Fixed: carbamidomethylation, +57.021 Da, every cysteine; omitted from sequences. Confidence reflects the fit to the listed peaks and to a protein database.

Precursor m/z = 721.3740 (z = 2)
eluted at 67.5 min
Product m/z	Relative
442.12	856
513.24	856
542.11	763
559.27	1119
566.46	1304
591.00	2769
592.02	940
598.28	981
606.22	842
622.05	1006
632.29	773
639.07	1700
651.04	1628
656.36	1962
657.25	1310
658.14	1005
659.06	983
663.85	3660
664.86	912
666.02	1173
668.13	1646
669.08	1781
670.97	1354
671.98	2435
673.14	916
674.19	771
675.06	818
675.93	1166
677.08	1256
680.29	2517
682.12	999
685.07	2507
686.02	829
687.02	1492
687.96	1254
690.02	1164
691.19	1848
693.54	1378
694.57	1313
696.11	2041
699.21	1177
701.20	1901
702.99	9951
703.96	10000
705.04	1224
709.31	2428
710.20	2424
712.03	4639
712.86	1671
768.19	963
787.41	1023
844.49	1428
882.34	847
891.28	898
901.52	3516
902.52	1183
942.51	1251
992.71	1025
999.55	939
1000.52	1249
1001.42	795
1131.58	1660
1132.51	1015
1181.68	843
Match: FYMVGGIDEVIAK (confidence 99%)
Molecular formula: C67H104N14O19S
Monoisotopic mass: 1440.7323 Da
Precursor error: +0.8 ppm
Intensity explained: 20%
Bond coverage: 6 of 12
Neutral mass: 1440.733 Da
Cleavage: one end was not made by the enzyme
Stretches of unproven order: F1-Y2, I7-D8, E9-K13
Fragment matches:
442.12 b3
513.24 a4
542.11 y5-NH3
559.27 y5
566.46 y11++
598.28 b5
712.03 precursor-H2O++
787.41 y7
844.49 y8
901.52 y9
902.52 y9 isotope
1000.52 y10
1001.42 y10 isotope
1131.58 y11
1132.51 y11 isotope

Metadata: The proteins were cleaved with trypsin. Peptides were fragmented with CID. Fragment tolerance: 0.5 m/z.